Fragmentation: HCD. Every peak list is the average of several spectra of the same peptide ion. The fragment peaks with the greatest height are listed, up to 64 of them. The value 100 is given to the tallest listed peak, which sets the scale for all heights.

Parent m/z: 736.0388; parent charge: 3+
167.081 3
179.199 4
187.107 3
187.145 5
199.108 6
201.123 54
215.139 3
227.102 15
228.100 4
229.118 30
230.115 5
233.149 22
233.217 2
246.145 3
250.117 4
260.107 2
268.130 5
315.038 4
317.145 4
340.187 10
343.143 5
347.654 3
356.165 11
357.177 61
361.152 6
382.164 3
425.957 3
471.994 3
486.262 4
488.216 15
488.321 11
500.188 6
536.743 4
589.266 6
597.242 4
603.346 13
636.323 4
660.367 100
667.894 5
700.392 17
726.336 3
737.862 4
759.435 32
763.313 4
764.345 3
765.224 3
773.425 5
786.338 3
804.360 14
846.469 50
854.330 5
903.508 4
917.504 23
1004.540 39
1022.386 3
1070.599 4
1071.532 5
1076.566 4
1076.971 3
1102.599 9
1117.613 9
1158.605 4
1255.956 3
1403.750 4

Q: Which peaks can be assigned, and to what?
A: internal-SV 187.107 | a2 201.123 | y2-H2O 215.139 | b2 229.118 | internal-TQ 230.115 | y2 233.149 | internal-QM 260.107 | internal-TQS 317.145 | internal-QMT-H2O 343.143 | b3 357.177 | internal-QMT 361.152 | internal-PSTLS 486.262 | b4 488.216 | y4 488.321 | b5 589.266 | y5 603.346 | y6 660.367 | y7 759.435 | b7-H2O 786.338 | b7 804.360 | y8 846.469 | y9 917.504 | y10 1004.540 | y11 1117.613

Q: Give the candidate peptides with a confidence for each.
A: DIQMTQSPSTLSASVGDRVTI
Assignment confidence: secure, 99%

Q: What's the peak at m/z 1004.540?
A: m/z 1004.540 corresponds to y10, i.e. the last 10 residues (SASVGDRVTI), charge 1+.

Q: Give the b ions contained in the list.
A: b2, b3, b4, b5 and b7.